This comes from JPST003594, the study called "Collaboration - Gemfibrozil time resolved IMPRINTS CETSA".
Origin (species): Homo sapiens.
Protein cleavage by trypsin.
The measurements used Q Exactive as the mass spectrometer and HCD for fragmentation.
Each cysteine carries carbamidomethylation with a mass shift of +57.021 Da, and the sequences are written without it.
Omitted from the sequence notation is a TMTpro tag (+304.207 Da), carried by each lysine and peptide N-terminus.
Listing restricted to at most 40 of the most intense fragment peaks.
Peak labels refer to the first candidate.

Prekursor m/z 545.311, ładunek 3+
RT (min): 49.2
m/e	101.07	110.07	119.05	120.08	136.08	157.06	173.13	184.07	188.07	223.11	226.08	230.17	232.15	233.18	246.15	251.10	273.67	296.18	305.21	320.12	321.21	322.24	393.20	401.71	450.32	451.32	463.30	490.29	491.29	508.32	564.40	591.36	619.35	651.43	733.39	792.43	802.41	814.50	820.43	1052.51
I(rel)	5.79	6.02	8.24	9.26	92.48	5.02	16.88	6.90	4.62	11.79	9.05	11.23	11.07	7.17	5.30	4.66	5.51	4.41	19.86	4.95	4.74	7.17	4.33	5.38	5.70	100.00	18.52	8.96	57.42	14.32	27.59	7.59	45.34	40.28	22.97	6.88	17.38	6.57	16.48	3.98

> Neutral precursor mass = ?
Result 1632.911 Da; calc: (m/z − 1.00728) × 3.

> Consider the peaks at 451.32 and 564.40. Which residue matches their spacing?
Difference 113.08, in line with leucine or isoleucine (L/I) (residue mass 113.08).

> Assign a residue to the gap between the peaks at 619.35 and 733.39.
Gap: 114.04 | Match: asparagine (N) | Residue mass: 114.04

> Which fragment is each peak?
y1 +K	451.32
y2 +I	564.40
y3 +S	651.43
y4 +Y	814.50
b1 +W	491.29
b2 +Q	619.35
b3 +N	733.39
b4 +S	820.43
b4-H2O	802.41
b6-H2O	1052.51
a1	463.30
a2	591.36
a4	792.43
int SY-CO	223.11
int SY	251.10
Imm-Q	101.07
Imm-Y	136.08
cleaved tag	305.21

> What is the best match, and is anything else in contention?
WQNSYSIK
P(correct): 99%

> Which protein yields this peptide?
Ubiquitin-conjugating enzyme E2 variant 1 (UBE2V1, Q13404), residues 111 to 118; number of other genes with the same peptide: 1.

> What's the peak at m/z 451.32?
m/z 451.32, ion y1, the last residue (K), charge 1+.

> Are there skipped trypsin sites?
No missed cleavages.